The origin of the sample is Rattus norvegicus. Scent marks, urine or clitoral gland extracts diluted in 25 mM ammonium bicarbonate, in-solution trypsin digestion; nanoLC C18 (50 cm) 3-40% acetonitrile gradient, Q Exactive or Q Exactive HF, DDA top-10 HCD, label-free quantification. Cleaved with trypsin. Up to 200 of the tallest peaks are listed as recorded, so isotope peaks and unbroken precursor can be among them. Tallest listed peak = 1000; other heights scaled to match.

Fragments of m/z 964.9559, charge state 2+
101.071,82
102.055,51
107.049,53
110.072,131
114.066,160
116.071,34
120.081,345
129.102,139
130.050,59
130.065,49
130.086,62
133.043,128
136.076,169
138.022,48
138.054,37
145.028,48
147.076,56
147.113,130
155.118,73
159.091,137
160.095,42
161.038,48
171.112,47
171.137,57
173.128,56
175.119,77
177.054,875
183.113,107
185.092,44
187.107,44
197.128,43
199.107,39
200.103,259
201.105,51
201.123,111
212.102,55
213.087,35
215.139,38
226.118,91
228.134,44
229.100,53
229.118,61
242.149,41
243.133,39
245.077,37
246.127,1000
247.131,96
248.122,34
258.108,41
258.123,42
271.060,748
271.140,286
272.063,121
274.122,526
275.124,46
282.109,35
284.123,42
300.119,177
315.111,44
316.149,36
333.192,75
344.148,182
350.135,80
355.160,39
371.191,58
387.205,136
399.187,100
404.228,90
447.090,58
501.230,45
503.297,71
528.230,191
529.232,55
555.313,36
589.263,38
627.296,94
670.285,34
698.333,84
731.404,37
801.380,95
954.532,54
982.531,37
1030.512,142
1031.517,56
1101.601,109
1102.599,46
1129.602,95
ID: C[+57.0215]LISDFYPSDVEVAWK (high, 99%)
PTMs: carbamidomethylation on C1 | Theoretical neutral mass: 1927.9026 Da | Matched intensity: 44% | Cleavages seen: 9 of 15 | Neutral mass: 1927.897 Da
Matched peaks: imm E at 102.055, imm F at 120.081, y1-H2O at 129.102, y1-NH3 at 130.086, a1 at 133.043, imm Y at 136.076, y1 at 147.113, imm W at 159.091, imm W isotope at 160.095, a2 at 246.127, a2 isotope at 247.131, b2 at 274.122, b2 isotope at 275.124, int(PSD-H2O) at 282.109, int(PSD) at 300.119, int(ISD) at 316.149, y2 at 333.192, int(SDF) at 350.135, b3 at 387.205, int(PSDV) at 399.187, y3 at 404.228, y4 at 503.297, int(PSDVE) at 528.230, int(PSDVE) isotope at 529.232, b5 at 589.263, int(PSDVEV) at 627.296, y6 at 731.404, y9 at 1030.512, y9 isotope at 1031.517